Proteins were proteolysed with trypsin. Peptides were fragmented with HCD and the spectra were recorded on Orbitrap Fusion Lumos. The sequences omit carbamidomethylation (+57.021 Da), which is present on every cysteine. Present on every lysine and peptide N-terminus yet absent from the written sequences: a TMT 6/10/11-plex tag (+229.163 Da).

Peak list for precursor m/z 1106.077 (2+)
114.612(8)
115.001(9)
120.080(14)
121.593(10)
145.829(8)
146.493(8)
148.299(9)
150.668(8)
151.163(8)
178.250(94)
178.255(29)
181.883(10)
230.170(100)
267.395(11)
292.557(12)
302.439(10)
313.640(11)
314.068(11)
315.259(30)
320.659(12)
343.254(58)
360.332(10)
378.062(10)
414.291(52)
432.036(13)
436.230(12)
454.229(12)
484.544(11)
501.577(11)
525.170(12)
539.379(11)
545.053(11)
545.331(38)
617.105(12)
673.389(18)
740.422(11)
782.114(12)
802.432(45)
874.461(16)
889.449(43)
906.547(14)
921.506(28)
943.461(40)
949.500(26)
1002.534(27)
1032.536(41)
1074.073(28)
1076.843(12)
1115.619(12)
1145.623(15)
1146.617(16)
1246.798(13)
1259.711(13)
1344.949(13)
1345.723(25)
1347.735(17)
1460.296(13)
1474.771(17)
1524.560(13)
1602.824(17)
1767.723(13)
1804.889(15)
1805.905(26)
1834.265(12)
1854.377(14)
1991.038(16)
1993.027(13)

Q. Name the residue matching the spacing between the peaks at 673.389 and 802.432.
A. The spacing comes out at 129.043. That corresponds to glutamate (E), residue mass 129.043.

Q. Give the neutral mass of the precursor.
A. The m/z less the proton mass (1.00728), all multiplied by 2, is 2210.139 Da.

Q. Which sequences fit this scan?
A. LAMQEFM[Oxidation]ILPVGAENFR
Reliability: 99%
Alternatives: none

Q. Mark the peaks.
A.
- 230.170: whole tag
- 343.254: b1
- 414.291: b2
- 802.432: b5
- 889.449: y8
- 1032.536: b7-CH4SO
- 545.331: b3
- 315.259: a1
- 1074.073: parent-CH4SO 2+
- 921.506: a6
- 1002.534: y9
- 1805.905: y16-CH4SO 13C
- 949.500: b6
- 1345.723: y12-CH4SO
- 673.389: b4
- 1602.824: y14-CH4SO
- 1474.771: y13-CH4SO
- 1146.617: b8-CH4SO 13C
- 1145.623: b8-CH4SO
- 1804.889: y16-CH4SO
- 120.080: immonium F
- 454.229: int(PVGAE)
- 436.230: y3
- 1115.619: y10